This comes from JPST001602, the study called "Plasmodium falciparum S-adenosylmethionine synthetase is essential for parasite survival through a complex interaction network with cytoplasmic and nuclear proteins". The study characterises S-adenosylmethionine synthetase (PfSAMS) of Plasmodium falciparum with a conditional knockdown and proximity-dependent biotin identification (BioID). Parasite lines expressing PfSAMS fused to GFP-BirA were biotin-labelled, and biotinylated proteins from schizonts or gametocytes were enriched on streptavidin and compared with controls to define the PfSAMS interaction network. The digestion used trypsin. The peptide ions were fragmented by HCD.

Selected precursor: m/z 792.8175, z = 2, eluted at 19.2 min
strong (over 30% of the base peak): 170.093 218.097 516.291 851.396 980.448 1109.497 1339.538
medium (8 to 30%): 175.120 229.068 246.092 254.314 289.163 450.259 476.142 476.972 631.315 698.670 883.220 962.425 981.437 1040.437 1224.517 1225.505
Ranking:
1. NMDDEEGYDNINR - 0.99
Modified residues: none; Molecular formula: C62H93N19O28S; Theoretical neutral mass: 1583.6158 Da; Mass error: +2.9 ppm; Backbone bonds with an ion: 9 of 12; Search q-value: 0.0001; Measured neutral mass: 1583.620 Da; Stretches of unproven order: N1-M2, G7-Y8, N10-I11
Fragment assignments: y1 (175.120); a2 (218.097); b2-NH3 (229.068); b2 (246.092); y2 (289.163); b4 (476.142); y4 (516.291); y5 (631.315); y7 (851.396); y8 (980.448); y9 (1109.497); y10 (1224.517); y11 (1339.538)